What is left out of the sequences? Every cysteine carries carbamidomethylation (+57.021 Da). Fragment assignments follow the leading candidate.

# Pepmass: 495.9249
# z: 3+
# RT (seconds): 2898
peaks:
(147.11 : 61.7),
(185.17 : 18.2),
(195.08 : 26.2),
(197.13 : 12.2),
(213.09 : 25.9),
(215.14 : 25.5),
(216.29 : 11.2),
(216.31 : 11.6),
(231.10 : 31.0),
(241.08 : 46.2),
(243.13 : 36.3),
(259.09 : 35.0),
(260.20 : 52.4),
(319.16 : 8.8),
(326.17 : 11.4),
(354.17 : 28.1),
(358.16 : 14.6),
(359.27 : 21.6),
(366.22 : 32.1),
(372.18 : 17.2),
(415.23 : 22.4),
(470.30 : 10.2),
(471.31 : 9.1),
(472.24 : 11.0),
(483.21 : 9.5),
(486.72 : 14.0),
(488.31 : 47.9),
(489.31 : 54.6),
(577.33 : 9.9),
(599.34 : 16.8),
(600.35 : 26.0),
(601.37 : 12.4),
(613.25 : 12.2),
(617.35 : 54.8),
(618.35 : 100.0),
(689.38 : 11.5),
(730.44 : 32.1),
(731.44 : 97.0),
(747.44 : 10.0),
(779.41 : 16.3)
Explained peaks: 147.11 -> y(1); 260.20 -> y(2)
First choice: LNELLTHM[Oxidation]EELK (0.60)
Measured neutral mass: 1484.753 Da
Probably mixed in: EELEEVIK (2+, m/z 494.76): 259.09 -> b(2); 359.27 -> y(3); 372.18 -> b(3); 488.31 -> y(4); 617.35 -> y(5); 730.44 -> y(6)

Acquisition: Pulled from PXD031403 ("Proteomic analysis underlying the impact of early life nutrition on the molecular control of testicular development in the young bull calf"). This one is from Bos taurus. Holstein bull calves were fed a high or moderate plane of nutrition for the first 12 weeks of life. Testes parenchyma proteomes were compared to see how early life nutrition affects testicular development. Experimental condition: material: testes parenchyma. Proteolytic enzyme: trypsin. Note that the data were acquired on Q Exactive with HCD fragmentation.